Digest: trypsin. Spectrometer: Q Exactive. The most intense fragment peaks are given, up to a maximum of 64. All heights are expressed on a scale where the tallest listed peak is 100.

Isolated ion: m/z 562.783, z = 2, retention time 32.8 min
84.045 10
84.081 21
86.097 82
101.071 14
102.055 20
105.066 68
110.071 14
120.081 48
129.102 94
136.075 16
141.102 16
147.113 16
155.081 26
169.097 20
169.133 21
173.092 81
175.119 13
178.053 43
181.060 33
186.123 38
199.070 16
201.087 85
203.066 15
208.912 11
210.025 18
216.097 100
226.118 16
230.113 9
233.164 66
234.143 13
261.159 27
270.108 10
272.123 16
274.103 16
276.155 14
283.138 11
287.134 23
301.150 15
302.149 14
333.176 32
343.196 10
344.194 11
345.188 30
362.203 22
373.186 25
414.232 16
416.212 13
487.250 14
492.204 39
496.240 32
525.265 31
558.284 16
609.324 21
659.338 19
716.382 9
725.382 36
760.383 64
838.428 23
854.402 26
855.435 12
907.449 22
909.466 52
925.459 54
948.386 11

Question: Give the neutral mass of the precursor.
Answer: The neutral mass is 1123.551 Da, from (m/z − 1.00728) × 2.

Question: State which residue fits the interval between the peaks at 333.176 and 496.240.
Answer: The gap amounts to 163.064; the matching residue is tyrosine (Y) at residue mass 163.063.

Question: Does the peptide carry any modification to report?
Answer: No reportable modification.

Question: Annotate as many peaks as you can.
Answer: Imm-E-H2O = 84.045; Imm-K-NH3 = 84.081; Imm-L/I = 86.097; Imm-Q = 101.071; Imm-E = 102.055; Imm-Y = 136.075; b2-NH3 = 199.070; b2 = 216.097; b3-NH3 = 270.108; y2 = 276.155; int. QAT-H2O = 283.138; b3 = 287.134; int. QAT = 301.150; y3 = 333.176; int. TQL = 343.196; int. ATQL = 414.232; y4 = 496.240; y5 = 609.324; y7 = 838.428; y8 = 909.466

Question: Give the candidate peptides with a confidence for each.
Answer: SQATQLYGKE (confidence 99%)

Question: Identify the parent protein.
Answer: DNA topoisomerase 1 (topA, A0A9R0P769), residues 360 to 369.

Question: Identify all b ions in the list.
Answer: b2 and b3.